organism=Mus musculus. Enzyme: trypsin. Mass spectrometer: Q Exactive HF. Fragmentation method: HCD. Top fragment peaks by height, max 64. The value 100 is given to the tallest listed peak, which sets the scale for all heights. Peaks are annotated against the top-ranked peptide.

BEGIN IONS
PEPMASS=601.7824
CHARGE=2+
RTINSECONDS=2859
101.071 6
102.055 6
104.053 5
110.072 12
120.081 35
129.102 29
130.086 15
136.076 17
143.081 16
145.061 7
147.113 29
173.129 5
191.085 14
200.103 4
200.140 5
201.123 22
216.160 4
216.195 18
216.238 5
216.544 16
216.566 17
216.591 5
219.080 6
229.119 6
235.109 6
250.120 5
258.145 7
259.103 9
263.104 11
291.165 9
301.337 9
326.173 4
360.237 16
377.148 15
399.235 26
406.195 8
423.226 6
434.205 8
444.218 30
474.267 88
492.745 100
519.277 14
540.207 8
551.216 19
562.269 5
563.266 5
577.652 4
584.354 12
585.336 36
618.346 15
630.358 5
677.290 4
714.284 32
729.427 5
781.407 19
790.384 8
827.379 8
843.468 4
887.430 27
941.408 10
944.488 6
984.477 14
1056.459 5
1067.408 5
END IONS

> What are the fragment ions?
{"y9^2+": 492.745, "y8^2+": 444.218, "y1-H2O": 129.102, "y1": 147.113, "y8": 887.430, "y1-NH3": 130.086, "a2": 191.085, "y9": 984.477, "y4": 434.205, "y7": 790.384, "b2": 219.080, "Q immonium": 101.071, "int. PPLD": 423.226, "b10": 1056.459, "y2": 250.120, "y5": 562.269, "M immonium": 104.053, "y6": 677.290, "int. PLD": 326.173}

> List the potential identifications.
SMPPLDQPSCK
Reliability: confident, 99%
Also possible: none found

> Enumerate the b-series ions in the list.
b2 and b10.